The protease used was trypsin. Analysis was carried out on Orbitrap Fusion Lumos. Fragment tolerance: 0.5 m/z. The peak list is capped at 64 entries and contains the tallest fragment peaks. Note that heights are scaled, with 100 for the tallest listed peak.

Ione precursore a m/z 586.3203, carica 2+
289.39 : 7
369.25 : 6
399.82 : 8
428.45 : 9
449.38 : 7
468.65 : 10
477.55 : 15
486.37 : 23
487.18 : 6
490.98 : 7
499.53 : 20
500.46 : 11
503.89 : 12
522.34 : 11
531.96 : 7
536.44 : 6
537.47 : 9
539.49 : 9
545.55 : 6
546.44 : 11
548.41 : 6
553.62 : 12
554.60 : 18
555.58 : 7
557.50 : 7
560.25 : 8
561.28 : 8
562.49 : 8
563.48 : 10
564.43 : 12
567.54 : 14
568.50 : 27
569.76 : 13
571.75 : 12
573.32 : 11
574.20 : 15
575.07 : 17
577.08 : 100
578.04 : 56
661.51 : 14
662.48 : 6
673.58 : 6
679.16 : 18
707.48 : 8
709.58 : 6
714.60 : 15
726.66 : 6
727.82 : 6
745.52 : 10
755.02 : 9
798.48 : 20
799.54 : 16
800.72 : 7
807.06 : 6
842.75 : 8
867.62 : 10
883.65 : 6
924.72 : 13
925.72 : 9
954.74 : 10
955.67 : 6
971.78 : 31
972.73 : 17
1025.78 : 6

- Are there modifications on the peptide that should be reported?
  Negative.

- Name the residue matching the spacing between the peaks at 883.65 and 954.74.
  The distance between the peaks is 71.09, which fits the residue mass of alanine (A), 71.04.

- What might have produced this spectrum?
  TVEQQSPLAAK
Confidence in the match: very strong

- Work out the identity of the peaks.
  {"y3+": 289.39, "y5+": 499.53, "b5-H2O+ or y6-H2O+": 568.50, "parent-H2O++": 577.08, "b6+": 673.58, "y7+": 714.60, "y8+": 842.75, "b8+": 883.65, "b9+": 954.74, "b9+ iso1": 955.67, "y9+": 971.78, "y9+ iso1": 972.73, "b10+": 1025.78}